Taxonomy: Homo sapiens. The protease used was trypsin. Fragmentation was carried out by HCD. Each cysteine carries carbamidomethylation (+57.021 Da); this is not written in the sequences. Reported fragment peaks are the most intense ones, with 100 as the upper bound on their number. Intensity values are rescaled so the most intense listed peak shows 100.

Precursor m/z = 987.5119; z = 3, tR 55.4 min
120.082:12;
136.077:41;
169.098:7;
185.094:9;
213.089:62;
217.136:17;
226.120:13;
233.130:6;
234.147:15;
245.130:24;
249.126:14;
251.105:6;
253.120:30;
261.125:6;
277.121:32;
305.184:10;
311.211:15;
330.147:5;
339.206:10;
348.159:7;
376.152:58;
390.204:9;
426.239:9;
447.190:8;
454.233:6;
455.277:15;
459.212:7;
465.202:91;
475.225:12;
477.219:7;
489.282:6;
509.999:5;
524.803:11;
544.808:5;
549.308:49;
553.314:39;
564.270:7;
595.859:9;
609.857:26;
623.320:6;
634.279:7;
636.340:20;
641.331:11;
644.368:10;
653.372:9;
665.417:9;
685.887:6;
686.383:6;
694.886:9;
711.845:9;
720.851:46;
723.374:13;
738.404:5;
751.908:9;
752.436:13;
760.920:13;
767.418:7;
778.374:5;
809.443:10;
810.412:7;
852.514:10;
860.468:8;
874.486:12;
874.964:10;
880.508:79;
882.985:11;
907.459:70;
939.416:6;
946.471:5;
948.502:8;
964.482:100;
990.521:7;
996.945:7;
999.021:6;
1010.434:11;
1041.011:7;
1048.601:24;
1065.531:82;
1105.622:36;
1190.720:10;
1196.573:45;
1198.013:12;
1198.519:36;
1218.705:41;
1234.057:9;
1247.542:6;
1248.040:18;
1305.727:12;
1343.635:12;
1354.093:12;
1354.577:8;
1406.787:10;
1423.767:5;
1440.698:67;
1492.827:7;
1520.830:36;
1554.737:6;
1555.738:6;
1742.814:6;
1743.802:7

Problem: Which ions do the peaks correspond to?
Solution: 234.147: y2 +SK; 305.184: y3 +A; 549.308: y5 +PF; 636.340: y6 +S; 723.374: y7 +S; 810.412: y8 +S; 907.459: y9 +P; 454.233: y9++; 964.482: y10 +G; 1065.531: y11 +T; 1196.573: y12 +M; 1343.635: y13 +F; 1440.698: y14 +P; 720.851: y14++; 1554.737: y15 +N; 1742.814: y17 +ST; 1041.011: y21++; 455.277: b4; 665.417: b6 +PL; 880.508: b8 +SQ; 489.282: b9++ +P; 1048.601: b10 +A; 524.803: b10++; 1105.622: b11 +G; 553.314: b11++; 1218.705: b12 +I; 609.857: b12++; 1305.727: b13 +S; 653.372: b13++; 1406.787: b14 +T; 1520.830: b15 +N; 760.920: b15++; 809.443: b16++ +P; 882.985: b17++ +F; 948.502: b18++ +M; 999.021: b19++ +T; 946.471: y10-H2O; 711.845: y14-H2O++; 644.368: b13-H2O++; 694.886: b14-H2O++; 751.908: b15-H2O++; 990.521: b19-NH3++; 852.514: a8; 1492.827: a15; 169.098: internal-PA; 185.094: internal-PS; 217.136: internal-PF-CO; 226.120: internal-QP; 245.130: internal-PF; 339.206: internal-PAGI; 426.239: internal-PLSQ; 477.219: internal-PFMT; 120.082: Imm-F; 1555.738: y15 isotope

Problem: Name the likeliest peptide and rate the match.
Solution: LGQRPLSQPAGISTNPFMTGPSSSPFASK
Confidence in the match: 0.99